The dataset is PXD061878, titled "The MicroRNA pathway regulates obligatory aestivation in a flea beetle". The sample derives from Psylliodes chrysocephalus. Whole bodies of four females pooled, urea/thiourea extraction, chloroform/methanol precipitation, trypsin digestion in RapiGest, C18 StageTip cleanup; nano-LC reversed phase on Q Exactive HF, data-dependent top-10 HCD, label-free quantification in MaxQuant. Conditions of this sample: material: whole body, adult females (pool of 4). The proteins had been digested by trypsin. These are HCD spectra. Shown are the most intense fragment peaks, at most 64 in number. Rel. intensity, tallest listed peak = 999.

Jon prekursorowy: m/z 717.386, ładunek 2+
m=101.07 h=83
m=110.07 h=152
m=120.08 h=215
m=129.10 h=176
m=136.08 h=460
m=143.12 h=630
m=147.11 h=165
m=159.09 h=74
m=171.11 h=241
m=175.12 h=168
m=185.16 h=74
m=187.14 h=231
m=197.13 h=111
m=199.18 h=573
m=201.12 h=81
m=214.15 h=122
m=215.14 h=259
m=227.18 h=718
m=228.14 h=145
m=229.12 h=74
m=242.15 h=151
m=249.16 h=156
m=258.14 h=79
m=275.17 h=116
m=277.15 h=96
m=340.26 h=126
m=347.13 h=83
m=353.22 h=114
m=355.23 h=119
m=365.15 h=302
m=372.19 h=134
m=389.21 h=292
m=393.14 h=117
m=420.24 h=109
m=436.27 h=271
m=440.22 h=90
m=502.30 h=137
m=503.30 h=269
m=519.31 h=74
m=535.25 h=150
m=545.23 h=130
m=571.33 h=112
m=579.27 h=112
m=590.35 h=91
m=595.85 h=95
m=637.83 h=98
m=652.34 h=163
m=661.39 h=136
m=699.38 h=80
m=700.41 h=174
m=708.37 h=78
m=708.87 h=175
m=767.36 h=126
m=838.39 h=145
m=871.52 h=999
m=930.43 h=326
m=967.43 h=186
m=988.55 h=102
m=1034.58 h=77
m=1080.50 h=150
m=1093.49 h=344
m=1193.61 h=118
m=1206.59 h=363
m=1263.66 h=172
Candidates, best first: {"GIGN(deam)GYPLAAVATTK": 0.95}
Molecular formula: C64H104N16O21
Backbone bonds with an ion: 9 of 14
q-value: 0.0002
Protein's organism: Psylliodes chrysocephalus
Fragment assignments: 147.11 is y1 | 420.24 is y4 | 519.31 is y5 | 590.35 is y6 | 661.39 is y7 | 871.52 is y9 | 436.27 is y9^2 | 1034.58 is y10 | 1263.66 is y13 | 171.11 is b2 | 228.14 is b3 | 129.10 is y1-H2O | 545.23 is b6-H2O | 143.12 is a2 | 708.37 is precursor-H2O^2 | 708.87 is precursor-NH3^2 | 242.15 is internal AAV | 353.22 is internal PLAA | 355.23 is internal LAAV | 393.14 is internal GN(deam)GY | 136.08 is Imm-Y